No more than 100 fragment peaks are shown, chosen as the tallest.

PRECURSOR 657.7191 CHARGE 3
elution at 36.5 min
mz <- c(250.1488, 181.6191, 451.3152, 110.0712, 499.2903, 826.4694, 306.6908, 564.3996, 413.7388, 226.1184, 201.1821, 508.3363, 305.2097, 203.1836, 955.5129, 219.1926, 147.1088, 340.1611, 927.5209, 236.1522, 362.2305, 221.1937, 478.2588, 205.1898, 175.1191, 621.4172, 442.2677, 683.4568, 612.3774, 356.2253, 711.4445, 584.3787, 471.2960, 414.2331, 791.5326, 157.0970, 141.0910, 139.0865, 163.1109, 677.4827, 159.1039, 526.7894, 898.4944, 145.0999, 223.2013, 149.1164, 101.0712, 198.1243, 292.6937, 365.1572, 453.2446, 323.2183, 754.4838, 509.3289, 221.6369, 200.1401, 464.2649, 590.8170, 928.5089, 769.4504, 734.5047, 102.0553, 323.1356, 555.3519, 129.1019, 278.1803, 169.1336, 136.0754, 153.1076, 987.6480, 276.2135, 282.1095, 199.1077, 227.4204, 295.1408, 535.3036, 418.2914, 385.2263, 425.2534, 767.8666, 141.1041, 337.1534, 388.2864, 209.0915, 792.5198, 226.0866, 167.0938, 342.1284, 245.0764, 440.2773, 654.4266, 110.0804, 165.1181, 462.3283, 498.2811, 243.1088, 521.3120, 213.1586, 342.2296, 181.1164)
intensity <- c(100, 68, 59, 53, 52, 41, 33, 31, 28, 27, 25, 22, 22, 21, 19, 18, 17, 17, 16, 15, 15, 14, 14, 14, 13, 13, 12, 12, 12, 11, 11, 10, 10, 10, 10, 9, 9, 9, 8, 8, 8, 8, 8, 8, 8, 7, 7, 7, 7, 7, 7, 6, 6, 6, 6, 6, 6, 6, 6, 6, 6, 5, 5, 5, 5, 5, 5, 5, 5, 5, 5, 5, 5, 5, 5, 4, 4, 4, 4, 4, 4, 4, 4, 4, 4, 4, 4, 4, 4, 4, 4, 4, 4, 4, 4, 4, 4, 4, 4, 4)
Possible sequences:
  (itraq8)-H(cam)LVDEPQNLIK(itraq8) - moderate, 75%
  something unlisted - very weak, 25%
Neutral mass: 1970.135 Da
Fragment annotation: 101.0712: Q immonium, 102.0553: E immonium, 110.0712: H immonium, 198.1243: PQ-CO internal, 213.1586: LV internal, 226.1184: PQ internal, 243.1088: QN internal, 245.0764: DE internal, 250.1488: b1++, 305.2097: whole tag, 306.6908: b2++, 340.1611: PQN internal, 342.1284: DEP internal, 356.2253: b3++, 413.7388: b4++, 451.3152: y1, 453.2446: PQNL internal, 471.2960: a1, 478.2588: b5++, 499.2903: b1, 526.7894: b6++, 564.3996: y2, 584.3787: a2, 590.8170: b7++, 612.3774: b2, 677.4827: y3, 683.4568: a3, 711.4445: b3, 791.5326: y4, 826.4694: b4, 927.5209: a5, 955.5129: b5

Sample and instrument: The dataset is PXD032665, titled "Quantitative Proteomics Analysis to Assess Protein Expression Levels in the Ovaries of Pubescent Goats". The sample analysed here came from Capra hircus. The sample: strain: Anhui white goat; material: ovary; itraq mix: prepubertal and pubertal ovaries. Protein digestion was performed with trypsin. Measured on Q Exactive HF.